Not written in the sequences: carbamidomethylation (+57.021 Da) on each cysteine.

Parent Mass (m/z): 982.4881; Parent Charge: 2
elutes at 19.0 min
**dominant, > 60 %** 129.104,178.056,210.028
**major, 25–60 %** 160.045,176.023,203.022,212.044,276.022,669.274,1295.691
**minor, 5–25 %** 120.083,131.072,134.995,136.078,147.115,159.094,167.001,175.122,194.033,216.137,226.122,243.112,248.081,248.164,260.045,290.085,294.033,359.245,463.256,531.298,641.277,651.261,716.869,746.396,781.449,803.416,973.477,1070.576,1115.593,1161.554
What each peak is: 147.12: y1 +K; 248.16: y2 +T; 463.26: y4 +SQ; 746.40: y6 +PW; 803.42: y7 +G; 1070.58: y10 +GPL; 1295.69: y12 +PQ; 290.09: b2 +EC; 669.27: b5 +LEH; 1161.55: b10; 129.10: y1-H2O; 651.26: b5-H2O; 641.28: a5; 973.48: precursor-H2O++; 159.09: W immonium
First choice: ECLEHPQGPLGPWSQTK (0.90)
Chemical formula: C86H130N24O27S | Theoretical neutral mass: 1962.9258 Da | Matched intensity: 34% | Protein match: RIKEN cDNA 4930407I10 gene (4930407I10Rik, D3Z5T8) | Organism: Mus musculus | Precursor neutral mass: 1962.962 Da

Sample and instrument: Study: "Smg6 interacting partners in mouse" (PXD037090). Sample organism: Mus musculus. Adult mouse testis lysate in nondenaturing buffer; IP with anti-SMG6, anti-SMG7 or rabbit IgG on Dynabeads Protein G; washed; nanoLC (C18, 30 min gradient) Orbitrap MS with HCD data-dependent acquisition. Conditions of this sample: material: testis lysate; treatment: immunoprecipitation with anti-SMG7. Protease for the digest: trypsin. Acquisition: HCD on LTQ Orbitrap Elite.